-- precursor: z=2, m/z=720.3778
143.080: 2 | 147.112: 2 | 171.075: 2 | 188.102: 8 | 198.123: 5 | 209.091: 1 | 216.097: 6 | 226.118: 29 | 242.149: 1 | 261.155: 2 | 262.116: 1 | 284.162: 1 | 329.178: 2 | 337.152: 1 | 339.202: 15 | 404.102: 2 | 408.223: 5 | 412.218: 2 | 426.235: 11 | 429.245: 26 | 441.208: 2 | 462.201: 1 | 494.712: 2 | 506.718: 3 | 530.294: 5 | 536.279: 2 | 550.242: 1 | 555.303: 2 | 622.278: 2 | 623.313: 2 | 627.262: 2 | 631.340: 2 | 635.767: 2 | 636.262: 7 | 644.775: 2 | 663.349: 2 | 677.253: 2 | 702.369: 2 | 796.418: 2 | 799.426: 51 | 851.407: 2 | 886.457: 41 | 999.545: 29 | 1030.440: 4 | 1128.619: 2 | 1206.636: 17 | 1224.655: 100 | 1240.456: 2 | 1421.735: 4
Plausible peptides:
  NTPQLSPATTPANK, probability 99%
Formula: C61H102N18O22
Precursor mass error: -0.4 ppm
Explained intensity: 87%
Backbone bonds with an ion: 11 of 13
From protein: GTPase-activating protein and VPS9 domain-containing protein 1 (GAPVD1, Q14C86)
Position in protein: 461-474
Protein's organism: Homo sapiens
Fragment assignments: 1224.655 [y12], 799.426 [y8], 886.457 [y9], 999.545 [y10], 226.118 [int. PQ], 429.245 [y4], 1206.636 [y12-18], 339.202 [int. PQL], 426.235 [int. PQLS], 188.102 [a2], 216.097 [b2], 530.294 [y5], 198.123 [int. PQ-28], 702.369 [y7], 631.340 [y6], 536.279 [b5-18], 412.218 [y4-17], 555.303 [y11-18(2+)], 329.178 [int. QLS], 261.155 [y2], 441.208 [b4], 623.313 [b6-18], 147.112 [y1], 663.349 [y13(2+)], 242.149 [int. QL]

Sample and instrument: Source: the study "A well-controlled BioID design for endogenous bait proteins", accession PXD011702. This one is from Homo sapiens. Experimental condition: strain: HCT116; material: cells; treatment: doxorubicin and biotin; dose: doxorubicin 1 µM; biotin 50 µM; time: 24 h; medium: McCoy's 5A with dialyzed FBS; extract: streptavidin enrichment of biotinylated proteins. The digest was prepared with trypsin. Instrument of acquisition: Q Exactive. These are deconvoluted peaks, so an ion of higher charge, the precursor included, can appear at its 1+ m/z.